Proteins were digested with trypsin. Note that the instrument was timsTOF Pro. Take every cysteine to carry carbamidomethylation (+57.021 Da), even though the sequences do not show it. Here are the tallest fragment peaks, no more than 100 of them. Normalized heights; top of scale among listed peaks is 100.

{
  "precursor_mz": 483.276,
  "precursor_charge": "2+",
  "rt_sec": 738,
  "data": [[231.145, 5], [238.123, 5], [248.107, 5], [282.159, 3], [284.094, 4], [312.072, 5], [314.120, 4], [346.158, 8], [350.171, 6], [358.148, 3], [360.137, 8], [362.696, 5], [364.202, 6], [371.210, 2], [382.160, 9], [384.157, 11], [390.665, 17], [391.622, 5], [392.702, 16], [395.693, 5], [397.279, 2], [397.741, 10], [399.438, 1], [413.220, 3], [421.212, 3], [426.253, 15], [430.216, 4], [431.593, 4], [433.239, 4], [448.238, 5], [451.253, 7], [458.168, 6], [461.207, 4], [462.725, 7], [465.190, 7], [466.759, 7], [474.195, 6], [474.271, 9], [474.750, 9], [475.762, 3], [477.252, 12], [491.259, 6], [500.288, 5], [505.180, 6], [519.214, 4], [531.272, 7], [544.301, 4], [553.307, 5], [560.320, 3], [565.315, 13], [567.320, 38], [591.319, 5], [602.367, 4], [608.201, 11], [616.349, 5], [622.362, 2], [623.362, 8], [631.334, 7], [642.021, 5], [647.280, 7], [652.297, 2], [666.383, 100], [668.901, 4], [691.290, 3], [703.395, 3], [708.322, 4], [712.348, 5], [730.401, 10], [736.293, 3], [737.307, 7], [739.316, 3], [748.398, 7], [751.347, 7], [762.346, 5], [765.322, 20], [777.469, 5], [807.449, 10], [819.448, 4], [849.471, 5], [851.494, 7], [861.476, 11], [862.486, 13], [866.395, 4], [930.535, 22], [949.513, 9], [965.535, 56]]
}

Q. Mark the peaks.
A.
567.320  y5
666.383  y6
397.741  y7++
851.494  y8
426.253  y8++
500.288  b5
748.398  b7
819.448  b8
282.159  b3-H2O
730.401  b7-H2O
474.271  p-H2O++
350.171  internal TFT
421.212  internal TFTA

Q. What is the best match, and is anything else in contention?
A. NGKVTFTAK
Conf.: 0.99